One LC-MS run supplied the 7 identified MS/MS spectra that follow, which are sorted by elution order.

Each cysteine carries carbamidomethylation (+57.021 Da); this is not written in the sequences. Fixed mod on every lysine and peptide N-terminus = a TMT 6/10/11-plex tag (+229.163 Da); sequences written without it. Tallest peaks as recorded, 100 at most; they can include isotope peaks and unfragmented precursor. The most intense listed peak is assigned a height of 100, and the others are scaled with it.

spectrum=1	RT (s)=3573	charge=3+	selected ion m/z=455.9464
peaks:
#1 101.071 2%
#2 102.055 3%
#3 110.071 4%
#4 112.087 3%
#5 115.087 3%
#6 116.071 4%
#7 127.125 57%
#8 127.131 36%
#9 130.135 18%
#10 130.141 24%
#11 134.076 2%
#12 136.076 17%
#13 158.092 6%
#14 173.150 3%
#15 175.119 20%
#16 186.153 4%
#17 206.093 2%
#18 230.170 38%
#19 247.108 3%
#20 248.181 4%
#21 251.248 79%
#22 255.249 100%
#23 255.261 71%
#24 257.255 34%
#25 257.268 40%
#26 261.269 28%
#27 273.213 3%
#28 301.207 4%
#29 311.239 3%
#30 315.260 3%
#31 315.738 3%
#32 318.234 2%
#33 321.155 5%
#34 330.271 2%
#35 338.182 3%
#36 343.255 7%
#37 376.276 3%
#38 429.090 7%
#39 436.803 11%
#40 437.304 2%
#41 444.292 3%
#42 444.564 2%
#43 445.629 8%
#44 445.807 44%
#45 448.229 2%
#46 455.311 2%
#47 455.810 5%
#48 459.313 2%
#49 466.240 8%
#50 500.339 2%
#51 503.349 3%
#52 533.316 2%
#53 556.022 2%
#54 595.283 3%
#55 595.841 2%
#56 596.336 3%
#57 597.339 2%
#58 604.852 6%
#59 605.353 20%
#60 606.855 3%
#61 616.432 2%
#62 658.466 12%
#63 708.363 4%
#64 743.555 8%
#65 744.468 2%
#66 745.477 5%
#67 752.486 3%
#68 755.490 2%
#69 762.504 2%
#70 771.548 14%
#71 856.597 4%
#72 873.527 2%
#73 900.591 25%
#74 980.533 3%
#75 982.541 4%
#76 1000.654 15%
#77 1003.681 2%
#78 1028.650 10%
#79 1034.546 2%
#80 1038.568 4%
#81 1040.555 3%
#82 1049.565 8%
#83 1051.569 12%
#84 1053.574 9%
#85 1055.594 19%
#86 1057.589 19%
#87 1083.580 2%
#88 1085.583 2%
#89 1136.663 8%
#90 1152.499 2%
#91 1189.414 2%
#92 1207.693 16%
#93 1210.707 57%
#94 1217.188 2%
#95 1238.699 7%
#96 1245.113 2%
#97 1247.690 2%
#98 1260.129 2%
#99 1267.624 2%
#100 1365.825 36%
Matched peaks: 175.119 [y1], 338.182 [y2], 466.240 [y3], 595.283 [y4], 708.363 [y5], 533.316 [y6++], 301.207 [b1], 658.466 [b2], 771.548 [b3], 900.591 [b4], 1028.650 [b5], 158.092 [y1-NH3], 321.155 [y2-NH3], 448.229 [y3-H2O], 273.213 [a1], 743.555 [a3], 1000.654 [a5], 1365.825 [prec], 101.071 [imm Q], 102.055 [imm E], 112.087 [imm R-NH3], 136.076 [imm Y], 230.170 [cleaved tag], 127.125 [tag reporter], 127.131 [tag reporter], 130.135 [tag reporter], 130.141 [tag reporter]
Rank 1: AKLEQYR (confidence 90%)
Matched intensity: 34%
Bonds covered: 6 of 6
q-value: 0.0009

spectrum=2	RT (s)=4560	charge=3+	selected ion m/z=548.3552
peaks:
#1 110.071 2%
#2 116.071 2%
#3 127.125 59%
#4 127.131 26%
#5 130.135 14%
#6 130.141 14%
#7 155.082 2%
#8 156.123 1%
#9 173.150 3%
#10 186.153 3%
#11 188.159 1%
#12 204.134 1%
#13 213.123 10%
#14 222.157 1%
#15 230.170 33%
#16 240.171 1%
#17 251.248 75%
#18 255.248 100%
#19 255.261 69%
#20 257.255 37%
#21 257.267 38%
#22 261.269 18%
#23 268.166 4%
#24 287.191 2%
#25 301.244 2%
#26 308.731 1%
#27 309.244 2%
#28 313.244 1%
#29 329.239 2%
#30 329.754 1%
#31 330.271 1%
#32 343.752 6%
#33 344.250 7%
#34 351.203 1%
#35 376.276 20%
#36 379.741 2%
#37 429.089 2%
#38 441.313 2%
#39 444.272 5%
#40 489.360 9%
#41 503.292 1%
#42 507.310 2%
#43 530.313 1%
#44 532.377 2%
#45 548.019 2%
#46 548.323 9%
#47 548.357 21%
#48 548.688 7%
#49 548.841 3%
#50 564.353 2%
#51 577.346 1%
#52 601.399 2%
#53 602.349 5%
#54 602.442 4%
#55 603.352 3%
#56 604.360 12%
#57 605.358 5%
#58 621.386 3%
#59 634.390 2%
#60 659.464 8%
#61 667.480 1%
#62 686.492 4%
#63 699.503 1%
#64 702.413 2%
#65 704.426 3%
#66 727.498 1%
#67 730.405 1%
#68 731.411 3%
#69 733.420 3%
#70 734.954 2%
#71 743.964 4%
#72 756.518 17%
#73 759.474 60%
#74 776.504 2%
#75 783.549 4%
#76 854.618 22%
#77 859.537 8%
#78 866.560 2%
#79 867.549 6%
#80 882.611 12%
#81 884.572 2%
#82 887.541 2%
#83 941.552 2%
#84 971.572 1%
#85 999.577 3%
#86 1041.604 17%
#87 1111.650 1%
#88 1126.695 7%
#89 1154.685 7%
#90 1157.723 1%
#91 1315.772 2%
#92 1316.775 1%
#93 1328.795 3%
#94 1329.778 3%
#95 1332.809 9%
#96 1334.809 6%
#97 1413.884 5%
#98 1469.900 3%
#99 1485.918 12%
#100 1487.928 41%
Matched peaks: 376.276 [y1], 489.360 [y2], 602.442 [y3], 659.464 [y4], 756.518 [y5], 884.572 [y6], 287.191 [b1], 759.474 [b3], 887.541 [b4], 444.272 [b4++], 1041.604 [b6], 1154.685 [b7], 634.390 [b8++], 867.549 [y6-NH3], 859.537 [a4], 1126.695 [a7], 230.170 [cleaved tag], 127.125 [tag reporter], 127.131 [tag reporter], 130.135 [tag reporter], 130.141 [tag reporter]
Rank 1: GKDQPGLLK (confidence 99%)
Matched intensity: 33%
Bonds covered: 7 of 8
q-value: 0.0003

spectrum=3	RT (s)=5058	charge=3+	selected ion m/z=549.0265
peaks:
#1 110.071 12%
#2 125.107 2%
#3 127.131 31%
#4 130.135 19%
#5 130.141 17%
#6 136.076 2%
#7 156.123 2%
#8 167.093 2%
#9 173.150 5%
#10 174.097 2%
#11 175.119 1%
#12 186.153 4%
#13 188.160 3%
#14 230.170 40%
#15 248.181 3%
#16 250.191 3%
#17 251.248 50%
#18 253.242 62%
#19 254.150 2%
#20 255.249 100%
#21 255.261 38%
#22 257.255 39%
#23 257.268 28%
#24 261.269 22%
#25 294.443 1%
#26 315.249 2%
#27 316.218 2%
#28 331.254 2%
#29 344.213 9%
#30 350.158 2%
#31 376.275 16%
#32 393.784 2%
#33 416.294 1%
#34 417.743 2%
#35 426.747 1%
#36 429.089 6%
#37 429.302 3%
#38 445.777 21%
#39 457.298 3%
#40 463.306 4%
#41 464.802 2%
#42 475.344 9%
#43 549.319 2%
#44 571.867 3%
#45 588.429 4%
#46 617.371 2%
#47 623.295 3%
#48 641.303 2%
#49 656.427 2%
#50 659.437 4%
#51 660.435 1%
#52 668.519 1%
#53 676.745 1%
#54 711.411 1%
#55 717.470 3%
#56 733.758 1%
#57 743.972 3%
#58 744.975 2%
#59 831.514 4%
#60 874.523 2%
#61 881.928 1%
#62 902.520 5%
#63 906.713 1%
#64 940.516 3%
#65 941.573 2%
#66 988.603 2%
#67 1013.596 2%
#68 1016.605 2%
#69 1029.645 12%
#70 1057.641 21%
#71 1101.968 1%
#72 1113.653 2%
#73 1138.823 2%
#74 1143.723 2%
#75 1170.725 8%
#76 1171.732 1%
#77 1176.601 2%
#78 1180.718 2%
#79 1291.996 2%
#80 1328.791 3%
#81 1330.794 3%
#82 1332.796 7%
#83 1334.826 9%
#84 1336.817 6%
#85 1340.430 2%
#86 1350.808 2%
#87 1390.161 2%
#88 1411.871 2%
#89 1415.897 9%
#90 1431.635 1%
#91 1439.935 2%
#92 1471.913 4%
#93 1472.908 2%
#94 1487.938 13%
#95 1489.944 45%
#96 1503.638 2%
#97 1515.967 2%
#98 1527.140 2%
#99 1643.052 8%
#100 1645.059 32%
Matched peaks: 376.275 [y1], 475.344 [y2], 588.429 [y3], 717.470 [y4], 831.514 [y5], 344.213 [b1], 457.298 [b2], 464.802 [b4++], 1057.641 [b5], 1170.725 [b6], 316.218 [a1], 429.302 [a2], 1029.645 [a5], 1645.059 [prec], 230.170 [cleaved tag], 127.131 [tag reporter], 130.135 [tag reporter], 130.141 [tag reporter], 1171.732 [b6 isotope]
Rank 1: NLKNEIVK (confidence 90%)
Matched intensity: 28%
Bonds covered: 7 of 7
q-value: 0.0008

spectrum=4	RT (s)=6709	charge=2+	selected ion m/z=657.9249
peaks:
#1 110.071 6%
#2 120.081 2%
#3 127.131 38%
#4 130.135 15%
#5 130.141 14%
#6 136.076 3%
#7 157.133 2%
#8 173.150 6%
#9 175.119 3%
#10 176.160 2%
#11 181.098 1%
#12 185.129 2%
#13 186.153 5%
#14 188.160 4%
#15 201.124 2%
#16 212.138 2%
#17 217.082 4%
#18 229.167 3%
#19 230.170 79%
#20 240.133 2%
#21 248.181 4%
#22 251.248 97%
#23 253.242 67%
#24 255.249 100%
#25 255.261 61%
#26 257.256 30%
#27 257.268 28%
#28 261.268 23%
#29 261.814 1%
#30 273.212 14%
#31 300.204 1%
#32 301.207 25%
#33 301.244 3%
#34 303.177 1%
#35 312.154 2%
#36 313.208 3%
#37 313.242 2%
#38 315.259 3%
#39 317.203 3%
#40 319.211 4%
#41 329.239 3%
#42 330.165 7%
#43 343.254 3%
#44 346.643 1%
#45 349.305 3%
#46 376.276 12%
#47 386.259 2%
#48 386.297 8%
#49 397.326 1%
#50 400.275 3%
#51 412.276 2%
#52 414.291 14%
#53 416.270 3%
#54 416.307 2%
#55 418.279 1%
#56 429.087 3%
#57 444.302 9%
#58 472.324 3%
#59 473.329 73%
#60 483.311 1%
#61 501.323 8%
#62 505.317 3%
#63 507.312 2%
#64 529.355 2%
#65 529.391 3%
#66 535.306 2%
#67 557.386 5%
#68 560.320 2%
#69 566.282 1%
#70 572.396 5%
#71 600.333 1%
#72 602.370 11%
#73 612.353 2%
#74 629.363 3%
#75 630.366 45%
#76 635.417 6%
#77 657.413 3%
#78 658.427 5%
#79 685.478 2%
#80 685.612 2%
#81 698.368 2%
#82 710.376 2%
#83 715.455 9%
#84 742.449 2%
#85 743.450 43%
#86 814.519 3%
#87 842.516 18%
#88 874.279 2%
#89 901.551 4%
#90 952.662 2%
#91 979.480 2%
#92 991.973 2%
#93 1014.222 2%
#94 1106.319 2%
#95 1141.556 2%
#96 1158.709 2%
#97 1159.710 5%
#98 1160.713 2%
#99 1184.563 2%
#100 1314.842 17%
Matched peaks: 376.276 [y1], 473.329 [y2], 572.396 [y3], 685.478 [y4], 814.519 [y5], 901.551 [y6], 301.207 [b1], 414.291 [b2], 501.323 [b3], 630.366 [b4], 743.450 [b5], 842.516 [b6], 483.311 [b3-H2O], 612.353 [b4-H2O], 273.212 [a1], 386.297 [a2], 602.370 [a4], 715.455 [a5], 1314.842 [prec], 312.154 [internal ISE-H2O], 330.165 [internal ISE], 230.170 [cleaved tag], 127.131 [tag reporter], 130.135 [tag reporter], 130.141 [tag reporter]
Rank 1: AISELVPK (confidence 99%)
Matched intensity: 44%
Bonds covered: 7 of 7
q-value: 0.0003

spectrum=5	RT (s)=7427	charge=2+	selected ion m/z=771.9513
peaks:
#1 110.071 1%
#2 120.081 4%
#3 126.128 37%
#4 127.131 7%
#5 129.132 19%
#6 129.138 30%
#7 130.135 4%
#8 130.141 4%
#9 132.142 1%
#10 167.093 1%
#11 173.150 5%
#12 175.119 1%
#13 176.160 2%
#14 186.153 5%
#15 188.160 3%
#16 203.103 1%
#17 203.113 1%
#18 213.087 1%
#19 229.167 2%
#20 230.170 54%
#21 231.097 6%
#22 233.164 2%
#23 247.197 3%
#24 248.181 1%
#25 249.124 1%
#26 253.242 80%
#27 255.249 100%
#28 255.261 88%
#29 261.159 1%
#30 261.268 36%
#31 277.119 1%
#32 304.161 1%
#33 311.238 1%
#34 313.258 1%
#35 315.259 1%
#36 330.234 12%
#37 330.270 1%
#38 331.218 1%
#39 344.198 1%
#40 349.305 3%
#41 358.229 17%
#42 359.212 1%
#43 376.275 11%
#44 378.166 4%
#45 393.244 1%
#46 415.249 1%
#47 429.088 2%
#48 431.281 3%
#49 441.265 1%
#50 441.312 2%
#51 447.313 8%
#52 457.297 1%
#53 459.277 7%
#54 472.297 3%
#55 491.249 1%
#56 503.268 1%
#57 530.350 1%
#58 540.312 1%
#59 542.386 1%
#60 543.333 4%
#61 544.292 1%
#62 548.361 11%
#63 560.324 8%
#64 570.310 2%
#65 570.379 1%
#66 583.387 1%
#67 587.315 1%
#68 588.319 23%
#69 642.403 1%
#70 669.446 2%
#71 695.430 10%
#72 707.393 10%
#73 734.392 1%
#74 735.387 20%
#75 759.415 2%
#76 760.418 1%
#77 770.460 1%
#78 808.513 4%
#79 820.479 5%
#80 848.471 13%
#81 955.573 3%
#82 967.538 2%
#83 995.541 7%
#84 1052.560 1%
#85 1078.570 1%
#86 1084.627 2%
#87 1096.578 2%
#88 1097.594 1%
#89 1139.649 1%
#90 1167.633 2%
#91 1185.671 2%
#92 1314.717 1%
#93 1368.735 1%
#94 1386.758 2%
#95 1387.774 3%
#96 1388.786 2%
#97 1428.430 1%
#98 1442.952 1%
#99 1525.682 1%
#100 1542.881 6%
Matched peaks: 376.275 [y1], 447.313 [y2], 548.361 [y3], 695.430 [y4], 808.513 [y5], 955.573 [y6], 1084.627 [y7], 1185.671 [y8], 358.229 [b1], 459.277 [b2], 588.319 [b3], 735.387 [b4], 848.471 [b5], 995.541 [b6], 1096.578 [b7], 1167.633 [b8], 530.350 [y3-H2O], 441.265 [b2-H2O], 570.310 [b3-H2O], 1078.570 [b7-H2O], 330.234 [a1], 431.281 [a2], 560.324 [a3], 707.393 [a4], 820.479 [a5], 967.538 [a6], 378.166 [internal TEF], 491.249 [internal TEFL], 120.081 [imm F], 230.170 [cleaved tag], 126.128 [tag reporter], 127.131 [tag reporter], 129.132 [tag reporter], 129.138 [tag reporter], 130.135 [tag reporter], 130.141 [tag reporter]
Rank 1: QTEFLFTAK (confidence 99%)
Matched intensity: 47%
Bonds covered: 8 of 8
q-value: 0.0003

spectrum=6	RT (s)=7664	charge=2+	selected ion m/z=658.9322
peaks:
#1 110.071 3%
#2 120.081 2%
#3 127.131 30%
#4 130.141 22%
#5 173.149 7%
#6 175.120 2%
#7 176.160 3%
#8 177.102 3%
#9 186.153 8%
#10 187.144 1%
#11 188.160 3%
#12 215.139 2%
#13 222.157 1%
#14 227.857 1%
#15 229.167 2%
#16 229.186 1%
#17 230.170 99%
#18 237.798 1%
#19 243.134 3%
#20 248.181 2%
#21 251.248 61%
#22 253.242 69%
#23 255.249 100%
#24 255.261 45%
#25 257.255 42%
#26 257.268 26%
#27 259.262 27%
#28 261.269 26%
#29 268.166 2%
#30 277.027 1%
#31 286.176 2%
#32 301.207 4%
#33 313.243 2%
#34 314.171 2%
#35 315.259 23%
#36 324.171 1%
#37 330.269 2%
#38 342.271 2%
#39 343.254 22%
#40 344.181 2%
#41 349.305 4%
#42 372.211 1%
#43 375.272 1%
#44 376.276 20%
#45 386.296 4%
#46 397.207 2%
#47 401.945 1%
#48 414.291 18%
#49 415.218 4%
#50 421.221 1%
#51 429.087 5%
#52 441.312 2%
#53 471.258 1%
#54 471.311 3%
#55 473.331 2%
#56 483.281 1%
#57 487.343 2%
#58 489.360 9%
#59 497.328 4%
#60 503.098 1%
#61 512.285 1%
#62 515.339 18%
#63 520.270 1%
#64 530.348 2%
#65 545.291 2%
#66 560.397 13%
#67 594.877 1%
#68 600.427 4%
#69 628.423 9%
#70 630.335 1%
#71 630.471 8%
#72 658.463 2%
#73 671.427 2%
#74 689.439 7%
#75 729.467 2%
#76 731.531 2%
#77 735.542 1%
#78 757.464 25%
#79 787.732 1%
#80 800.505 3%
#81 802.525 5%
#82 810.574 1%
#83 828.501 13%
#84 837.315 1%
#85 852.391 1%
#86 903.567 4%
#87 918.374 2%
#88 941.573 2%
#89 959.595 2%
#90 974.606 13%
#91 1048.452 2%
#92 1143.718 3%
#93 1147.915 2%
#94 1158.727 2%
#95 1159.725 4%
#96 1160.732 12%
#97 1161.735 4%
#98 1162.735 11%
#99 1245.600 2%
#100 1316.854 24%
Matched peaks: 376.276 [y1], 489.360 [y2], 560.397 [y3], 689.439 [y4], 802.525 [y5], 903.567 [y6], 974.606 [y7], 343.254 [b1], 414.291 [b2], 515.339 [b3], 628.423 [b4], 757.464 [b5], 828.501 [b6], 671.427 [y4-H2O], 497.328 [b3-H2O], 315.259 [a1], 386.296 [a2], 487.343 [a3], 600.427 [a4], 729.467 [a5], 800.505 [a6], 1316.854 [prec], 268.166 [internal ATL-H2O], 286.176 [internal ATL], 314.171 [internal LEA], 344.181 [internal TLE], 415.218 [internal ATLE], 230.170 [cleaved tag], 127.131 [tag reporter], 130.141 [tag reporter]
Rank 1: IATLEALK (confidence 99%)
Matched intensity: 42%
Bonds covered: 7 of 7
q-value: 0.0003

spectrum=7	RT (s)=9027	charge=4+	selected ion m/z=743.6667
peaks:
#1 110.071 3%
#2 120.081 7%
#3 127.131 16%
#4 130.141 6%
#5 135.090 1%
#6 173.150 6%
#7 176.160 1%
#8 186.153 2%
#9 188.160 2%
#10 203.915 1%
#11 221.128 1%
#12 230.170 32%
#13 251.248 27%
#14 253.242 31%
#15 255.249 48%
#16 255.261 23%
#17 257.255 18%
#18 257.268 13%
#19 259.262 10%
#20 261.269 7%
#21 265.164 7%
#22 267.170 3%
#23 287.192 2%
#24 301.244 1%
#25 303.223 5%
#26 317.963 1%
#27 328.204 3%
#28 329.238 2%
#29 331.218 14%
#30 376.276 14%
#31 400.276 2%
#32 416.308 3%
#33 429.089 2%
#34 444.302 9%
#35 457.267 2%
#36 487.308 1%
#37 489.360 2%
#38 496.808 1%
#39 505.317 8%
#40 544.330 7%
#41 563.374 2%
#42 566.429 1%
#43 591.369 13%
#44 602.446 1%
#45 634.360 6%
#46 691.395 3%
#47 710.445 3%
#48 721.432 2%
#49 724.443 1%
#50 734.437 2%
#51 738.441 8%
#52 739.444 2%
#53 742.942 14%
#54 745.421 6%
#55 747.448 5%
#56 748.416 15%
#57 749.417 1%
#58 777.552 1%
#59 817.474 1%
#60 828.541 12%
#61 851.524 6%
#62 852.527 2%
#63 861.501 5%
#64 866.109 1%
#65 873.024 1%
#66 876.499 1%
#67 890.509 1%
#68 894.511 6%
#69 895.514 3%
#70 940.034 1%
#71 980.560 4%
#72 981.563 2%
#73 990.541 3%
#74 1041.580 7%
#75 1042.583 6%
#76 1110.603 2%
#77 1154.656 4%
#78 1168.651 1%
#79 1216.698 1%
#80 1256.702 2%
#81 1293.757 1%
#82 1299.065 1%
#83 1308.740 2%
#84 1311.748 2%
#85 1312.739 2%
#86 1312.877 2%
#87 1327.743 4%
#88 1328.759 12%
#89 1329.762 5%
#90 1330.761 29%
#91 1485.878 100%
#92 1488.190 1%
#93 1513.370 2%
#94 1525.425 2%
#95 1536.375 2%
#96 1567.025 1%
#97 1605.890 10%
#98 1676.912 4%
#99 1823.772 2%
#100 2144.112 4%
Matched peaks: 376.276 [y1], 489.360 [y2], 602.446 [y3], 828.541 [y5], 890.509 [y11++], 329.238 [b1], 400.276 [b2], 487.308 [b3], 544.330 [b4], 691.395 [b5], 748.416 [b6], 861.501 [b7], 990.541 [b8], 2144.112 [b16], 301.244 [a1], 120.081 [imm F], 230.170 [cleaved tag], 127.131 [tag reporter], 130.141 [tag reporter], 749.417 [b6 isotope]
Rank 1: VASGFGLETTFADCTKPELLK (confidence 90%)
Matched intensity: 20%
Bonds covered: 13 of 20
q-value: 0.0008

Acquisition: Sample source (organism): Cyprinodon variegatus. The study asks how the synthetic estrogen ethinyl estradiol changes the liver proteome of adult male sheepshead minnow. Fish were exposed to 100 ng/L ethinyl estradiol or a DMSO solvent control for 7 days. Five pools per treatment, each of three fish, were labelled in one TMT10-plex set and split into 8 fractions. Experimental condition: run type: fraction series; material: liver; sex: male; TMT mix: 5 ethinyl estradiol 100 ng/L pools and 5 solvent control (DMSO) pools; time: 7 days exposure. Digestion was done with trypsin. Which instrument? LTQ Orbitrap Elite.